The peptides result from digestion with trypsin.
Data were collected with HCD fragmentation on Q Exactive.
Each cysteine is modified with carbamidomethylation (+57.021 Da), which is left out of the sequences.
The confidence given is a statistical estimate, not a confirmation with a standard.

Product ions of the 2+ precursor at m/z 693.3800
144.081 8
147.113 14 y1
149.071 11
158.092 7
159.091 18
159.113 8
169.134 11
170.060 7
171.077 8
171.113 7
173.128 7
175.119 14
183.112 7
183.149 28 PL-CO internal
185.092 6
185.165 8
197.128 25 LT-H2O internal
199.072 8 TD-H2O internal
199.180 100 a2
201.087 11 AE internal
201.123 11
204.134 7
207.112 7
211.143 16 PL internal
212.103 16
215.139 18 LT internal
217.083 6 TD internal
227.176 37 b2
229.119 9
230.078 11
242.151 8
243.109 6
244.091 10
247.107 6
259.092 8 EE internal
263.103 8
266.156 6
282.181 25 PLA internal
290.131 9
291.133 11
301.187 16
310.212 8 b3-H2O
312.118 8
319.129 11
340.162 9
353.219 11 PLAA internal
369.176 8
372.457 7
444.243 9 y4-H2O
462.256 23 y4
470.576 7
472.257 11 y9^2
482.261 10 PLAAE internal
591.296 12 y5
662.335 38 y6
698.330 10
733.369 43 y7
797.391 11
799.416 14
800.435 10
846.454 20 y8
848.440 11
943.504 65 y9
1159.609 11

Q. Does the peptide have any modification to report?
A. No, none.

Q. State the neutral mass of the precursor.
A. 1384.745 Da, found by subtracting 1.00728 from the m/z and multiplying the difference by 2.

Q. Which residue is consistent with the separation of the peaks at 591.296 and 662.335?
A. The difference is 71.039, which corresponds to alanine (A), residue mass 71.037.

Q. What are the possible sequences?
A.
* LLTDPLAAEESVK, probability 0.99

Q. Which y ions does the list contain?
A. y1, y4, y5, y6, y7, y8 and y9.

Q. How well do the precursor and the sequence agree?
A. Since the calculated m/z is 693.3798, the error works out to +0.4 ppm.

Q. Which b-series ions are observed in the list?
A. b2.

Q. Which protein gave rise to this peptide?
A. DNA polymerase V (MMYC01_202933, A0A175WB89), residues 693 to 705.